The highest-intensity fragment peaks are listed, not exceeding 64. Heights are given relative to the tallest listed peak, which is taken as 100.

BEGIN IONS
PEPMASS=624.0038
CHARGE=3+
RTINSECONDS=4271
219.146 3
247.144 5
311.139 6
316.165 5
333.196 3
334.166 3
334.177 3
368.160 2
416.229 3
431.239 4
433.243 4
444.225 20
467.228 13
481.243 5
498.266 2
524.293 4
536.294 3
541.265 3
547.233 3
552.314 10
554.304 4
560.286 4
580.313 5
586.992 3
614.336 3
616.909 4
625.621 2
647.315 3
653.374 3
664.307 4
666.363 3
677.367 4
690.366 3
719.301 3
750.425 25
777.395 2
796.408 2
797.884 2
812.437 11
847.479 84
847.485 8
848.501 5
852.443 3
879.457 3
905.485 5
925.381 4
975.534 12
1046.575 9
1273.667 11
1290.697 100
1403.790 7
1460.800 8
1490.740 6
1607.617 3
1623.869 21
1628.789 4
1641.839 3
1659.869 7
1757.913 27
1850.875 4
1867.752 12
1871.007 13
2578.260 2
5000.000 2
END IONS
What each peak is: {"b2": 247.144, "internal FY": 311.139, "internal PFA": 316.165, "internal YGI": 334.177, "internal FYG": 368.160, "internal PFAQ": 444.225, "b4": 467.228, "internal FYGI": 481.243, "y4-H2O": 536.294, "a5": 552.314, "y4": 554.304, "internal PPVEH": 560.286, "b5": 580.313, "y5": 653.374, "b6": 677.367, "y6": 750.425, "y14^2": 812.437, "y7": 847.479, "y8": 975.534, "y9": 1046.575, "y11-NH3": 1273.667, "y11": 1290.697, "y12": 1403.790, "y13": 1460.800, "y14": 1623.869}
ID: VFYGIPFAQPPVEHLR [very strong]
Modified residues: none; Elemental formula: C91H132N22O21; Calculated monoisotopic mass: 1868.9937 Da; Precursor mass error: -2.2 ppm; Intensity explained: 69%; Bonds covered: 11 of 15; Neutral mass: 1868.990 Da; Stretches of unproven order: V1-F2, E13-R16

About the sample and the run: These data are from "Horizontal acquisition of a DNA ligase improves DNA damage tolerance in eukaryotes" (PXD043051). Sample origin: Adineta vaga. Sample details: material: whole animal soluble protein extract. Digestion of the proteins employed trypsin. MS instrument: timsTOF Pro.